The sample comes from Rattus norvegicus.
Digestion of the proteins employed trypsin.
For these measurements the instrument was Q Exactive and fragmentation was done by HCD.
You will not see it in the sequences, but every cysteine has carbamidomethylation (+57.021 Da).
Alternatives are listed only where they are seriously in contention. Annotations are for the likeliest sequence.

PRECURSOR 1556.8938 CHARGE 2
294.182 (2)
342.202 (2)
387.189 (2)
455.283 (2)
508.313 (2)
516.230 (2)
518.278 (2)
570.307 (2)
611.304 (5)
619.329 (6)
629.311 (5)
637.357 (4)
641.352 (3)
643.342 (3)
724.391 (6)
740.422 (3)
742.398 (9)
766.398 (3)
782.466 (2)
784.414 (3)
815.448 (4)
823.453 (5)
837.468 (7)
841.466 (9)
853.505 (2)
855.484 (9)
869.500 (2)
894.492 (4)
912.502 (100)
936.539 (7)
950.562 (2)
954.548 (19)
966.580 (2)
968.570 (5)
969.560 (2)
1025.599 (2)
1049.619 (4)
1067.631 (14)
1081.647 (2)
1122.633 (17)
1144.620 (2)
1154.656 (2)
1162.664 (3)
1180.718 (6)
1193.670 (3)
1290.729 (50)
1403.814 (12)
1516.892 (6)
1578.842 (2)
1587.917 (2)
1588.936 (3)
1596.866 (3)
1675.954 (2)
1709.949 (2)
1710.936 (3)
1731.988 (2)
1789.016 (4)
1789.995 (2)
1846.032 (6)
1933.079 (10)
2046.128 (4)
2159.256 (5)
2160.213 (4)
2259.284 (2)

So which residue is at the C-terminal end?
Lysine, symbol K.

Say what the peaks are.
294.182 is int PPV | 342.202 is int DLL | 387.189 is y3-H2O | 455.283 is int DLLL | 508.313 is int PPVTL | 516.230 is b5 | 518.278 is y4 | 611.304 is b6-H2O | 619.329 is y5 | 629.311 is b6 | 637.357 is int PPVTLE | 724.391 is b7-H2O | 742.398 is b7 | 815.448 is y7 | 837.468 is b8-H2O | 855.484 is b8 | 894.492 is y8-H2O | 912.502 is y8 | 936.539 is b9-H2O | 954.548 is b9 | 1025.599 is y9 | 1049.619 is b10-H2O | 1067.631 is b10 | 1122.633 is y10 | 1180.718 is b11 | 1193.670 is y11 | 1290.729 is y12 | 1403.814 is y13 | 1516.892 is y14 | 1587.917 is y15 | 1596.866 is b17 | 1709.949 is b18 | 1731.988 is y17 | 1789.016 is y18 | 1846.032 is y19 | 1933.079 is y20 | 2046.128 is y21 | 2159.256 is y22

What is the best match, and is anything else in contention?
LTADDLLLVLISGGGSALLPAPIPPVTLEEK 99%

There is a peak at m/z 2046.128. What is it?
m/z 2046.128, ion y21, the last 21 residues (ISGGGSALLPAPIPPVTLEEK), charge 1+.

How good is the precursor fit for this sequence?
Taking 1556.8914 as the calculated m/z, the error equals +1.5 ppm.

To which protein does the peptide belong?
Glycerate kinase (Glyctk, Q0VGK3), residues 165 to 195.